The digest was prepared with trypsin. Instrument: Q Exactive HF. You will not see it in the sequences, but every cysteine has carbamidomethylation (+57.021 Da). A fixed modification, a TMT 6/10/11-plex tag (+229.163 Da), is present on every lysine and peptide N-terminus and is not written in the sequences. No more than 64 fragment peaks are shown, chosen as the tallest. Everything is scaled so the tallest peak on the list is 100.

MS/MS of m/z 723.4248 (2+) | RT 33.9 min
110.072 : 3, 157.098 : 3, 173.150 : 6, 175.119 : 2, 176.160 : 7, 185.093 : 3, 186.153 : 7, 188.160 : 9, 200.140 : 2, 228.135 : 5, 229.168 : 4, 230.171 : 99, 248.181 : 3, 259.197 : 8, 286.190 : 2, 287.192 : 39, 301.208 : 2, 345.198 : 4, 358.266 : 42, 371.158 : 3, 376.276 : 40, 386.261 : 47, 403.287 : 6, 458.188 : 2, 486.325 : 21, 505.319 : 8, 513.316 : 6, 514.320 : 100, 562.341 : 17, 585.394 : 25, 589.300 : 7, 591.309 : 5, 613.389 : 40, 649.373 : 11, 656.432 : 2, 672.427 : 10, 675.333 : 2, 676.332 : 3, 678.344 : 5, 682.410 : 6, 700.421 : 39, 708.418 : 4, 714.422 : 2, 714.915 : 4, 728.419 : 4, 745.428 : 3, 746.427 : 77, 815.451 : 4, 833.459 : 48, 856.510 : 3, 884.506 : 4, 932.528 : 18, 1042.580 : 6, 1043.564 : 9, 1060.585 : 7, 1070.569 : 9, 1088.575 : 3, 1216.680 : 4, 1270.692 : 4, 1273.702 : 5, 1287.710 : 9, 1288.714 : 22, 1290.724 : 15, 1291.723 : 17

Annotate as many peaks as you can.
{"157.098": "internal SP-CO", "185.093": "internal SP", "200.140": "internal VQ-CO", "228.135": "internal VQ", "230.171": "cleaved tag", "259.197": "a1", "287.192": "b1", "358.266": "a2", "371.158": "internal PSGE", "376.276": "y1", "386.261": "b2", "486.325": "a3", "505.319": "y2", "514.320": "b3", "562.341": "y3", "585.394": "a4", "613.389": "b4", "649.373": "y4", "672.427": "a5", "682.410": "b5-H2O", "700.421": "b5", "714.422": "p-H2O++", "714.915": "p-NH3++", "728.419": "y5-H2O", "746.427": "y5", "815.451": "y6-H2O", "833.459": "y6", "856.510": "a7", "884.506": "b7", "932.528": "y7", "1042.580": "y8-H2O", "1043.564": "y8-NH3", "1060.585": "y8", "1070.569": "b9"}

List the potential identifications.
  GVQVSPSGEK 99%

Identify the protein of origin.
NADH dehydrogenase [ubiquinone] iron-sulfur protein 6, mitochondrial (Ndufs6, P52503), residues 21 to 30.

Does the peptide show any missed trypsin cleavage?
It has none.

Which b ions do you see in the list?
b1, b2, b3, b4, b5, b7 and b9.

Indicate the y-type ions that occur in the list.
y1, y2, y3, y4, y5, y6, y7 and y8.